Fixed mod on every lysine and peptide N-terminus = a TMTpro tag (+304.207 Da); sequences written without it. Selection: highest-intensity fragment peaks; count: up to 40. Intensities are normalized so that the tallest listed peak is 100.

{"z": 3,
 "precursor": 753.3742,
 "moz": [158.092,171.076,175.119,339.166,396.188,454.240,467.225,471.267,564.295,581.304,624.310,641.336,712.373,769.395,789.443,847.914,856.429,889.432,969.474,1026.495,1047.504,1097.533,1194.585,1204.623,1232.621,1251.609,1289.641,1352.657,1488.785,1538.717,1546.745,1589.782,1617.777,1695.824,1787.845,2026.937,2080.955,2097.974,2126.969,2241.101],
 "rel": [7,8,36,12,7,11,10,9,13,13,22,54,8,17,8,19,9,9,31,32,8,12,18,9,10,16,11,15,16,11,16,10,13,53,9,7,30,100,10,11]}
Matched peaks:
ion	m/z
y_1+ +R	175.119
y_5+	471.267
y_7+ +P(+15.99)G	641.336
y_8+ +A	712.373
y_9+ +G	769.395
y_10+ +S	856.429
y_11+ +P(+15.99)	969.474
y_12+ +G	1026.495
y_13+ +A	1097.533
y_14+ +P	1194.585
y_15+ +G	1251.609
y_16+ +T	1352.657
y_18+ +GE	1538.717
y_19++ +R	847.914
b_3+ +SGD	564.295
b_10+	1232.621
b_11+ +G	1289.641
b_14+ +P(+15.99)SG	1546.745
b_15+ +A	1617.777
b_17+ +P(+15.99)G	1787.845
y_1-NH3+	158.092
y_5-NH3+	454.240
y_7-NH3+	624.310
b_6-NH3+	889.432
b_8-NH3+	1047.504
a_10+	1204.623
a_15+	1589.782
internal-GP(+15.99)	171.076
internal-PAGP(+15.99)	339.166
internal-P(+15.99)GPAG	396.188
internal-P(+15.99)GPAGA	467.225
Putative peptide: SGDRGETGPAGP(+15.99)SGAP(+15.99)GPAGAR, 0.75

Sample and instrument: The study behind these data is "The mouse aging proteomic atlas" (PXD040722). Sample origin: Mus musculus. The sample: strain: C57BL/6J; genotype: wild type; mixed in run: ages 6, 15, 24 and 30 months. Protease for the digest: trypsin. What were the spectra measured on? Orbitrap Fusion Lumos.